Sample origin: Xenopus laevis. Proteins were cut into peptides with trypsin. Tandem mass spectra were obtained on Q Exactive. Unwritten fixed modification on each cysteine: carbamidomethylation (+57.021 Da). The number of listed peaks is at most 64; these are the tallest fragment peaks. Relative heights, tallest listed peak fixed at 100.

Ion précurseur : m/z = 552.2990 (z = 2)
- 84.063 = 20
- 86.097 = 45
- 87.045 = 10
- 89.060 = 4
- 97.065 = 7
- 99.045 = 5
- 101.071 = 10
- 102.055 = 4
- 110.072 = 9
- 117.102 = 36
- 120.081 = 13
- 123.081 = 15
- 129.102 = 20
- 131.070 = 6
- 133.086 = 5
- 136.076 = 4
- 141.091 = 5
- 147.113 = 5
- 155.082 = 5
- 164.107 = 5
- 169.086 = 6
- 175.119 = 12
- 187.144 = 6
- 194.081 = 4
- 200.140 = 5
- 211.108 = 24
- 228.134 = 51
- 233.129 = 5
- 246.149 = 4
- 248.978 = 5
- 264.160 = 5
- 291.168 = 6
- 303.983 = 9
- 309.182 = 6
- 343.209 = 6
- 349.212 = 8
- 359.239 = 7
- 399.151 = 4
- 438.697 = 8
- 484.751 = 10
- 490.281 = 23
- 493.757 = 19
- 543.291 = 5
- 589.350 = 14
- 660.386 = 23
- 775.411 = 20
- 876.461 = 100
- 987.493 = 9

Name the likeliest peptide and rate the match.
1. VQTDAVMALR (0.99)

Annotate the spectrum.
y1 +R (175.119), y3 +AL (359.239), y4 +M (490.281), y5 +V (589.350), y6 +A (660.386), y7 +D (775.411), y8 +T (876.461), b2 +VQ (228.134), y9-NH3 (987.493), y9-H2O²⁺ (493.757), b2-NH3 (211.108), a2 (200.140), p-H2O²⁺ (543.291), imm(L/I) (86.097), imm(Q) (101.071)

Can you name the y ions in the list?
y1, y3, y4, y5, y6, y7 and y8.

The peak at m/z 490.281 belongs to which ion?
You are looking at y4 at m/z 490.281, which corresponds to the last 4 residues (MALR), charge 1+.

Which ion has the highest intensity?
Identity of m/z 876.461: y8 - the last 8 residues (TDAVMALR), charge 1+.

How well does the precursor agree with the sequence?
Error in ppm: +2.7 (calculated m/z 552.2975).